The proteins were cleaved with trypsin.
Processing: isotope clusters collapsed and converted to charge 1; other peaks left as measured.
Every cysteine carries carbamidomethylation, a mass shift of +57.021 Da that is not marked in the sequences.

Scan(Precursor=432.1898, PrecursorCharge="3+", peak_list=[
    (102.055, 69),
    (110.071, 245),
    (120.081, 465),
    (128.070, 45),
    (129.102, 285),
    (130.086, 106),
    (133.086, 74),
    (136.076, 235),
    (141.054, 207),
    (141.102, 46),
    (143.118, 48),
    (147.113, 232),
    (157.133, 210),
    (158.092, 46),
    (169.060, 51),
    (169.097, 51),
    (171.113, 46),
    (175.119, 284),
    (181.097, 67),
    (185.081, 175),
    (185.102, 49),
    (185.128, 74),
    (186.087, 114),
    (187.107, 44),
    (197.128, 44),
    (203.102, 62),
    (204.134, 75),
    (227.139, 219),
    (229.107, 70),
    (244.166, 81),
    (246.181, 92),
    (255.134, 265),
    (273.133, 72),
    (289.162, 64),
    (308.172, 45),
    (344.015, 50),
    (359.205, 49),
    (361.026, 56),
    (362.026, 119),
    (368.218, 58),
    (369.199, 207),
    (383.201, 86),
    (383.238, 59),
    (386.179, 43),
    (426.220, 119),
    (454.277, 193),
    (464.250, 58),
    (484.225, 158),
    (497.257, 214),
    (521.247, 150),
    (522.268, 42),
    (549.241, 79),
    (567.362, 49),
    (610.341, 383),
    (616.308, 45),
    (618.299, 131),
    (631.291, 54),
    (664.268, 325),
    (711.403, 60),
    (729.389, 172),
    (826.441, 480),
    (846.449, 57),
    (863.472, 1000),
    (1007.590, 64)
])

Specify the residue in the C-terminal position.
The residue is arginine (R).

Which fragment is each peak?
175.119 y1+ +R, 369.199 y3+ +GH, 185.102 y3++, 484.225 y4+ +D, 631.291 y5+ +F, 386.179 b4+, 549.241 b5+ +Y, 664.268 b6+ +D, 158.092 y1-NH3+, 185.081 b4-NH3++, 521.247 a5+, 110.071 Imm-H, 120.081 Imm-F, 136.076 Imm-Y

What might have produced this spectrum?
GRDGYDFDGHR, secure